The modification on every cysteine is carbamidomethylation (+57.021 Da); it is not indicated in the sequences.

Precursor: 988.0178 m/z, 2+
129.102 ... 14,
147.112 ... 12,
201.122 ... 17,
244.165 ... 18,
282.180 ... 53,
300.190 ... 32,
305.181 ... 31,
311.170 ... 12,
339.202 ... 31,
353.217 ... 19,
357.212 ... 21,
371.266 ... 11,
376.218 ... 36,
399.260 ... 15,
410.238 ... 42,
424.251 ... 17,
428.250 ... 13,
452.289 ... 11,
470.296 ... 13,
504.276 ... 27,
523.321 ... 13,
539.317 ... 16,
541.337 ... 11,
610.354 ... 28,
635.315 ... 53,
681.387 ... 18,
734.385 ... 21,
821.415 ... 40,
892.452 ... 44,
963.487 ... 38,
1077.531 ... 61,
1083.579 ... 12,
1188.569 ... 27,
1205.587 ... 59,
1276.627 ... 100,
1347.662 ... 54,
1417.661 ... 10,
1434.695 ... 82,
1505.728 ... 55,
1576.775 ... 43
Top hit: LSVVAASAAQNAASVMQAGTK, probability 0.99
Molecular formula: C82H143N25O29S | Mass error: +0.3 ppm | Matched intensity: 86% | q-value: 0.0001 | Protein match: Arf-GAP domain-containing protein (AXG93_411s1150, A0A176VFM5) | Protein positions: 288-308 | Organism: Marchantia polymorpha
Marked peaks:
1276.627,y13
1434.695,y15
1077.531,y11
1205.587,y12
1505.728,y16
1347.662,y14
635.315,y6
282.180,b3-H2O
892.452,y9
1576.775,y17
821.415,y8
963.487,y10
376.218,y4
300.190,b3
305.181,y3
610.354,b7-H2O
504.276,y5
1188.569,y12-NH3
734.385,y7
357.212,int. SVVA
681.387,b8-H2O
201.122,b2
399.260,b4
129.102,y1-H2O
470.296,b5
523.321,b6-H2O
147.112,y1
1083.579,b12
371.266,a4
541.337,b6
452.289,b5-H2O
1417.661,y15-NH3

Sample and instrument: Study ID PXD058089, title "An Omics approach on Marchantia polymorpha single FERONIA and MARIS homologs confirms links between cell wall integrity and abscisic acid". Derived from Marchantia polymorpha. The sample: run type: fraction series; material: thallus with rhizoids; pooled conditions: Tak-1, Tak-2, Mpfer-1, Mpmri-1; extract: strong cation exchange fractionation; fraction: SCX fraction 6. The protein sample was treated with trypsin for digestion. Instrument: Q Exactive Plus (fragmentation by HCD).